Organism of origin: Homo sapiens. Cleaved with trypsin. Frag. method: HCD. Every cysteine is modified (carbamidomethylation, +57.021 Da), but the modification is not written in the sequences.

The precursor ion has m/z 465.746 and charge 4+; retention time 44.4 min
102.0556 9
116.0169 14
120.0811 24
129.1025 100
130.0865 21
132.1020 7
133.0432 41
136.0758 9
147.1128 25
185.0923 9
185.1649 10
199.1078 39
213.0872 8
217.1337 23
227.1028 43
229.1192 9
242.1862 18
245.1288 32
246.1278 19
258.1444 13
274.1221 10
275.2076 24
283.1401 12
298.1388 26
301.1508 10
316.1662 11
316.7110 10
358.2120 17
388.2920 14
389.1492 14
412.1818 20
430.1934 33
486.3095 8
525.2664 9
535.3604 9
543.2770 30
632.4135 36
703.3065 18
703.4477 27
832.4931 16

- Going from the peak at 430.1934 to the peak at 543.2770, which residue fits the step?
  The match is leucine or isoleucine (L/I): gap 113.0836, residue mass 113.0841.

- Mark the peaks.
  147.1128 -> y1; 275.2076 -> y2; 388.2920 -> y3; 535.3604 -> y4; 632.4135 -> y5; 316.7110 -> y5(2+); 703.4477 -> y6; 832.4931 -> y7; 301.1508 -> b3; 430.1934 -> b4; 543.2770 -> b5; 703.3065 -> b6; 129.1025 -> y1-18; 130.0865 -> y1-17; 283.1401 -> b3-18; 412.1818 -> b4-18; 525.2664 -> b5-18; 185.0923 -> DP-28 internal; 199.1078 -> PE-28 internal; 213.0872 -> DP internal; 217.1337 -> PF-28 internal; 227.1028 -> PE internal; 229.1192 -> LD internal; 242.1862 -> LK internal; 245.1288 -> PF internal; 246.1278 -> IC-28 internal; 258.1444 -> KE internal; 274.1221 -> IC internal; 298.1388 -> PEA internal; 316.1662 -> APF internal; 358.2120 -> PFL internal; 389.1492 -> CLD internal; 486.3095 -> PFLK internal; 102.0556 -> imm(E); 120.0811 -> imm(F); 133.0432 -> imm(C(cam))

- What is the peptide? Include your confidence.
  N(+0.98)GKEICLDPEAPFLKK (near certain, 99%)

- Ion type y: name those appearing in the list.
  y1, y2, y3, y4, y5, y6 and y7.

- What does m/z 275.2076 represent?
  It is y2 at m/z 275.2076: the last 2 residues (KK), charge 1+.

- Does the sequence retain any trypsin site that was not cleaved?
  After K3 and K15; 2 in total.

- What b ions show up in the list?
  b3, b4, b5 and b6.